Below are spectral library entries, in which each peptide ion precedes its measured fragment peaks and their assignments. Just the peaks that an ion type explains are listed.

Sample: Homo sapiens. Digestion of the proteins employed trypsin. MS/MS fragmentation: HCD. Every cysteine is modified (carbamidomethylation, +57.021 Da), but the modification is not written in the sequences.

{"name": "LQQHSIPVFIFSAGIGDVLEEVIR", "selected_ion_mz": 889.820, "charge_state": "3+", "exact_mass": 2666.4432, "mz": [1357.73,1270.72,1199.66,1163.67,1142.64,1050.57,1029.56,972.54,903.51,857.52,758.45,707.38,689.38,645.36,582.33,525.79,516.32,344.20,261.16,235.11,233.17,228.13,197.13], "intensity": [15,16,63,16,16,38,100,25,16,22,17,27,19,16,14,24,11,10,11,14,15,30,11], "ion": ["y13","y12","y11","b10","y10","b9","y9","y8","b8","y7","y6","b6","b6-H2O","y5","b10(2+)","b9(2+)","y4","int PVF","int FI","int FS","int FI-CO","int GIG","int PV"]}
Estimated confidence: 99%